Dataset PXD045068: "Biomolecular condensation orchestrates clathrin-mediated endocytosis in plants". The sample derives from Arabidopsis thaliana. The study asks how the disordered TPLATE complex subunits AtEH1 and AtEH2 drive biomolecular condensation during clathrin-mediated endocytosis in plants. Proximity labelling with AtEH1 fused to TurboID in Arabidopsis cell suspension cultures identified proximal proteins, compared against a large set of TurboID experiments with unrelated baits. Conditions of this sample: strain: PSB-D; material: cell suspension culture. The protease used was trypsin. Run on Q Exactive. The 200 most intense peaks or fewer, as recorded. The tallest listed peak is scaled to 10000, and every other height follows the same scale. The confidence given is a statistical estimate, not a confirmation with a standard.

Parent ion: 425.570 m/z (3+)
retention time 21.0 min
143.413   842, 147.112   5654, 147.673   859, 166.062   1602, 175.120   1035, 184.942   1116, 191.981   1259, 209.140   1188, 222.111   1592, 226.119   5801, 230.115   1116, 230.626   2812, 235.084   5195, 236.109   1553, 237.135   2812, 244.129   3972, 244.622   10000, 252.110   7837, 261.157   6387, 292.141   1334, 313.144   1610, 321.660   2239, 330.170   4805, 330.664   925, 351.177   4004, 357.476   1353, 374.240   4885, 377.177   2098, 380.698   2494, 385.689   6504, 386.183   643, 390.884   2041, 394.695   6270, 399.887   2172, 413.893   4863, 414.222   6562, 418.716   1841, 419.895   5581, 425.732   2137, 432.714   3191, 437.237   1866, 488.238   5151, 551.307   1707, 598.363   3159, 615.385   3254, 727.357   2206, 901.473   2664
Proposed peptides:
  NHVHATQLLNK | 0.99
Mods: none
Intensity explained: 61%
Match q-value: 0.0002
Protein match: Phosphoglycerate mutase family protein (AN1_LOCUS8082, A0A5S9WYX6)
Residues: 61-71
Neutral mass: 1273.688 Da
Order not shown by the fragments: N1-H2, A5-T6
Assigned peaks: 147.112: y1 +K; 261.157: y2 +N; 374.240: y3 +L; 615.385: y5 +QL; 252.110: b2 +NH; 351.177: b3 +V; 488.238: b4 +H; 244.622: b4++; 330.664: b6++ +AT; 394.695: b7++ +Q; 901.473: b8 +L; 244.129: y2-NH3; 598.363: y5-NH3; 235.084: b2-NH3; 236.109: b4-NH3++; 321.660: b6-H2O++; 385.689: b7-H2O++; 386.183: b7-NH3++; 419.895: precursor-NH3+++; 209.140: int. HV-CO; 230.115: int. TQ; 237.135: int. HV